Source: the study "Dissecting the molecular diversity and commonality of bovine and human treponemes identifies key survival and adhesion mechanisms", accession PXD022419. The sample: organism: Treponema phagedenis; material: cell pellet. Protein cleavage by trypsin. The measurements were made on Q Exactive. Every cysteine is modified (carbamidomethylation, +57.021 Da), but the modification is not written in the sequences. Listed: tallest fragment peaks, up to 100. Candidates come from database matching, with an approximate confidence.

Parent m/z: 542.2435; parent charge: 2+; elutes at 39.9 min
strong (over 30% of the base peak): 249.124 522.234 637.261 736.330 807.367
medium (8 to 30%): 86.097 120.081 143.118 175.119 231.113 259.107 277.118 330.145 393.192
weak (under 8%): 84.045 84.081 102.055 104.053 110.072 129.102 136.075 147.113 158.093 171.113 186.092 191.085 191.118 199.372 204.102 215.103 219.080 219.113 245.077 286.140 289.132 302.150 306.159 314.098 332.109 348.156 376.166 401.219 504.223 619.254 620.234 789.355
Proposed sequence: EFAVDESMR 99%
Modified residues: none
Elemental formula: C45H70N12O17S
Theoretical neutral mass: 1082.4703 Da
Error: +2.0 ppm
Bonds covered: 7 of 8
Order not shown by the fragments: E1-F2
Marked peaks: y1 (175.12), y2 (306.16), y3 (393.19), y4 (522.23), y5 (637.26), y6 (736.33), y7 (807.37), b2 (277.12), b3 (348.16), y1-NH3 (158.09), y2-NH3 (289.13), y3-NH3 (376.17), y4-H2O (504.22), y5-H2O (619.25), y5-NH3 (620.23), y7-H2O (789.36), b2-H2O (259.11), b3-H2O (330.15), a1 (102.06), a2 (249.12), int. AV-CO (143.12), int. AV (171.11), int. SM-CO (191.09), int. FA-CO (191.12), int. VD (215.10), int. SM (219.08), int. FA (219.11), int. DE (245.08), int. AVD (286.14), int. DES-H2O (314.10), int. DES (332.11), immonium E-H2O (84.05), immonium M (104.05), immonium F (120.08)